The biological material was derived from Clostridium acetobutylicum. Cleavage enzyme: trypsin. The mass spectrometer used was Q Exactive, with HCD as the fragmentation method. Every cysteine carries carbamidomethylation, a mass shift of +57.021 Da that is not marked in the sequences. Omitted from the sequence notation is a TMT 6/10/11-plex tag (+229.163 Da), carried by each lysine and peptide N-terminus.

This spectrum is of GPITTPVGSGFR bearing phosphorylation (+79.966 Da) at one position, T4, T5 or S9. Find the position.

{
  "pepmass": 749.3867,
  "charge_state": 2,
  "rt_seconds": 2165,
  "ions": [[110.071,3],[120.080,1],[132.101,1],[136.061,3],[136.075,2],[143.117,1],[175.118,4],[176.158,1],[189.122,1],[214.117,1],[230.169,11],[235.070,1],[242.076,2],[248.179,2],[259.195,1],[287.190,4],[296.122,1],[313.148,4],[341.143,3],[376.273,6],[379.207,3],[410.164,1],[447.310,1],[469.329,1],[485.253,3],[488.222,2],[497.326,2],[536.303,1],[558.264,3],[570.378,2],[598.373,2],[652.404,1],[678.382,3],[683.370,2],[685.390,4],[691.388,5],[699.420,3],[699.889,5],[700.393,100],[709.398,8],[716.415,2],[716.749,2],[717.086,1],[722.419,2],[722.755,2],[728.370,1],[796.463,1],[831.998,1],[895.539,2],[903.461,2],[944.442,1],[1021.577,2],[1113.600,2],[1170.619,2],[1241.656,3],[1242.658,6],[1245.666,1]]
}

The assignment to S9 agrees with b5 at 699.420 and b7 at 895.539, while the assignment to T5 does not. The assignment to S9 agrees with b4 at 598.373, b5 at 699.420 and b7 at 895.539, while the assignment to T4 does not. Site assignment: S9 (GPITTPVGS(ph)GFR).

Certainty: 99%
Annotation:
700.393,parent-H3PO4^2
230.169,whole tag
175.118,y1
287.190,b1
699.420,b5
379.207,y3
1113.600,y11-H3PO4
895.539,b7
598.373,b4
497.326,b3
903.461,y9-H3PO4
570.378,a4
1021.577,b9-H3PO4
120.080,imm F
259.195,a1
469.329,a3